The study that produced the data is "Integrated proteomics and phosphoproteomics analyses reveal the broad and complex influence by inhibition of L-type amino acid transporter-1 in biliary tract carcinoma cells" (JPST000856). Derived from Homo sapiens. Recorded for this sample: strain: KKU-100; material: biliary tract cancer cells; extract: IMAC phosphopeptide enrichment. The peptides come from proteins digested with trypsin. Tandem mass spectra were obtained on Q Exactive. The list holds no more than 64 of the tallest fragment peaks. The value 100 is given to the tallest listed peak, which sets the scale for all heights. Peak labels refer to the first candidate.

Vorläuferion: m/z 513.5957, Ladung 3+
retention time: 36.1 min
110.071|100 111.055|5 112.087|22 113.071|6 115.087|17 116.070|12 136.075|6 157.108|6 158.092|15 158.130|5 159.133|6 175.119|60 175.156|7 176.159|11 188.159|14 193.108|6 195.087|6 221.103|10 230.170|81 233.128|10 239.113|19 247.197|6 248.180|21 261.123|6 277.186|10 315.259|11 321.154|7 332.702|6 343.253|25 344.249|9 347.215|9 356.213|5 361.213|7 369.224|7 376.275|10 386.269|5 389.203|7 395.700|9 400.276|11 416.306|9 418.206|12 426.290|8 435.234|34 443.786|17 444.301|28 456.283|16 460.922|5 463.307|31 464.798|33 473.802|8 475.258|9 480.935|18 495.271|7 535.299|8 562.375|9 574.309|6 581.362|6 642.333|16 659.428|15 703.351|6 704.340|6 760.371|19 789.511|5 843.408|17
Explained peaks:
y1 +R: 175.119
y3 +PY: 435.234
y6^2+ +GER: 389.203
b1 +[TMT6plex]-L: 343.253
b2 +T: 444.301
b3 +H: 581.362
y1-18: 157.108
y1-17: 158.092
y2-17: 321.154
y3-17: 418.206
y4-17: 574.309
y5-17: 703.351
y6-17: 760.371
b2-18: 426.290
b4-98^2+: 332.702
b5-98^2+: 361.213
a1: 315.259
a2: 416.306
precursor-98^3+: 480.935
internal-TH-18: 221.103
internal-PY-28: 233.128
internal-TH: 239.113
internal-PY: 261.123
imm(H): 110.071
imm(R-17): 112.087
imm(Y): 136.075
whole tag: 230.170
Call: [TMT6plex]-LTHT[Phospho]GERPYR
Estimated probability: 0.98
Mass error: +3.1 ppm; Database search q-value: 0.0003; Source protein: Zinc finger protein 574 (ZNF574, Q6ZN55); Species: Homo sapiens; Neutral mass: 1537.765 Da; Residues whose order the peaks leave open: G5-R7, P8-Y9